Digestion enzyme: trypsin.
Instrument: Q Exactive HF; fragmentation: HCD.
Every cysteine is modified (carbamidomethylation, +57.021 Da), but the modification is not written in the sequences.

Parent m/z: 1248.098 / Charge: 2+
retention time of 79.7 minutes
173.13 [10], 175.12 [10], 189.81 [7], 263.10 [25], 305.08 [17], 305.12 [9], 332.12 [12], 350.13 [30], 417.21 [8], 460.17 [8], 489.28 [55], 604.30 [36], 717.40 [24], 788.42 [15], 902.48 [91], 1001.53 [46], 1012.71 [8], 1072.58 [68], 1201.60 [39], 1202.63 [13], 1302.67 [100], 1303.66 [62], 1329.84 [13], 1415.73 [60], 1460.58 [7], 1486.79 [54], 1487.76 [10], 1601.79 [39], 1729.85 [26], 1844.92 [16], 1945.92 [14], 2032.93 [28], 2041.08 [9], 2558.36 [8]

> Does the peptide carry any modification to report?
No, none to report.

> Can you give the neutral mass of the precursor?
Taking the proton mass 1.00728 off the m/z and then multiplying by 2 gives 2494.181 Da.

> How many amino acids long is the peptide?
Residues: 23.

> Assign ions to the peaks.
175.12 = y1, 489.28 = y4, 604.30 = y5, 717.40 = y6, 788.42 = y7, 902.48 = y8, 1001.53 = y9, 1072.58 = y10, 1201.60 = y11, 1302.67 = y12, 1415.73 = y13, 1486.79 = y14, 1601.79 = y15, 1729.85 = y16, 1844.92 = y17, 1945.92 = y18, 263.10 = b2, 350.13 = b3, 332.12 = b3-H2O, 460.17 = internal TDQD

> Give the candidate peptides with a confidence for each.
* FDSLSTDQDALTEAVNALDQSVR (very strong)

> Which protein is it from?
assimilatory sulfite reductase (NADPH) (SMACR_00661, A0A8S8ZWQ2), residues 552 to 574.